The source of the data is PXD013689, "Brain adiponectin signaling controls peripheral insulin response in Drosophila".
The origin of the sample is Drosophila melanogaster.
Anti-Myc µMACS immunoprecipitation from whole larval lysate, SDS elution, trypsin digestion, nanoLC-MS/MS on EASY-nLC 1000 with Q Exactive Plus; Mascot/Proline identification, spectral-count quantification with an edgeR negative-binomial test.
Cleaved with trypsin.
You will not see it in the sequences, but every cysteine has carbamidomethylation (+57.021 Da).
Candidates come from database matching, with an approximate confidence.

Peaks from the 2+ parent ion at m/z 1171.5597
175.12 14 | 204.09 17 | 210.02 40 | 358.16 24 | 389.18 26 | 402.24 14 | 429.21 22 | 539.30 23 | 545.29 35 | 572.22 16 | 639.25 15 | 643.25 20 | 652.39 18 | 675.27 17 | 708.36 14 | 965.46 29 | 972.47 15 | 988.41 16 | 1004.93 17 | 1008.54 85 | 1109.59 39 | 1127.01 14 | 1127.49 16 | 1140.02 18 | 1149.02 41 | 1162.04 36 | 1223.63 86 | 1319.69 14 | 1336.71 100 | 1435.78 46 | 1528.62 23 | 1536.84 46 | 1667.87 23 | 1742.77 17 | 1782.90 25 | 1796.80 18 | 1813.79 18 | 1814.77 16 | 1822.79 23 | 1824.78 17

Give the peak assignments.
175.12 y1; 402.24 y3; 539.30 y4; 652.39 y5; 1008.54 y8; 1109.59 y9; 1223.63 y10; 1336.71 y11; 1435.78 y12; 1536.84 y13; 1667.87 y14; 1782.90 y15; 358.16 b3; 675.27 b6; 1319.69 y11-NH3; 988.41 b9-H2O

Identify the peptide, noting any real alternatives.
1. IEDMADMTVLNTPCVLHNLR (90%)

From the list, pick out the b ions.
b3 and b6.

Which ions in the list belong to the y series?
y1, y3, y4, y5, y8, y9, y10, y11, y12, y13, y14 and y15.

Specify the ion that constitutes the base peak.
The m/z 1336.71 peak is y11, meaning the last 11 residues (LNTPCVLHNLR), charge 1+.